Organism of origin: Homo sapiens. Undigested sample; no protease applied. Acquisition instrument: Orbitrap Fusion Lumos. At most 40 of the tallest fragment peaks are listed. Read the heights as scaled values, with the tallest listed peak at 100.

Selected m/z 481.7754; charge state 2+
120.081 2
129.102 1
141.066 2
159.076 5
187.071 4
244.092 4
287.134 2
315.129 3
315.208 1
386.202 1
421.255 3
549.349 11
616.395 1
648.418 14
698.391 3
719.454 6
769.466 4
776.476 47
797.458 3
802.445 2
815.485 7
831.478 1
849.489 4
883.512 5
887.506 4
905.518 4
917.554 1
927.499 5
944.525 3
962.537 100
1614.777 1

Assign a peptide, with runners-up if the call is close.
GEGAVKRVF (confidence 0.99)

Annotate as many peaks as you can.
120.08 (F immonium), 159.08 (a2), 187.07 (b2), 244.09 (b3), 287.13 (a4), 315.13 (b4), 421.26 (y3), 549.35 (y4), 648.42 (y5), 698.39 (b7), 719.45 (y6), 769.47 (a8), 776.48 (y7), 797.46 (b8), 887.51 (y8-H2O), 905.52 (y8), 962.54 (prec)

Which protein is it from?
Protein O-mannose kinase (POMK, Q9H5K3), residues 88 to 96.

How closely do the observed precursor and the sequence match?
We calculate m/z 481.7745, so the error is +1.8 ppm.

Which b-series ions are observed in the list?
b2, b3, b4, b7 and b8.

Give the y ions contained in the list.
y3, y4, y5, y6, y7 and y8.